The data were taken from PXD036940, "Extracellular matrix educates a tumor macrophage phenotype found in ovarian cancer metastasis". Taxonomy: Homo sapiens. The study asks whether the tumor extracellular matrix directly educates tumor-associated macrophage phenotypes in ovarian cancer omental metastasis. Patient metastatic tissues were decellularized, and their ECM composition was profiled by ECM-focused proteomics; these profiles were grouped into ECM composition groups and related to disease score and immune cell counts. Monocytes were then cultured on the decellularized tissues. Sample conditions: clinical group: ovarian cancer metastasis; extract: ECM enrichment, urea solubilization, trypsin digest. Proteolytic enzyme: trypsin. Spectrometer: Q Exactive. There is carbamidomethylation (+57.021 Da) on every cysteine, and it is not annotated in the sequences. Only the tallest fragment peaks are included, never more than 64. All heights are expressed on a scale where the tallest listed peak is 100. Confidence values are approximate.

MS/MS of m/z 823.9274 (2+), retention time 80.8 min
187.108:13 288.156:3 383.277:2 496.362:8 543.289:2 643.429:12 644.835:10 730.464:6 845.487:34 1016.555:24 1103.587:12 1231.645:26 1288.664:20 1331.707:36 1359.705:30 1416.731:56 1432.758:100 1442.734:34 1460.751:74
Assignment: RLLLFSDGNSQGATPA
Assignment confidence: 0.99
Molecular formula: C71H115N21O24
Bond coverage: 11 of 15
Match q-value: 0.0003
Protein match: Collagen alpha-1(VI) chain (COL6A1, P12109)
Location: 938-953
Taxon: Homo sapiens
Ions assigned:
187.108 13 y(2)+
288.156 3 y(3)+
383.277 2 b(3)+
496.362 8 b(4)+
543.289 2 b(10)-H2O++
643.429 12 b(5)+
644.835 10 b(12)++
730.464 6 b(6)+
845.487 34 b(7)+
1016.555 24 b(9)+
1103.587 12 b(10)+
1231.645 26 b(11)+
1288.664 20 b(12)+
1331.707 36 a(13)+
1359.705 30 b(13)+
1416.731 56 n/a
1432.758 100 a(14)+
1442.734 34 b(14)-H2O+
1460.751 74 b(14)+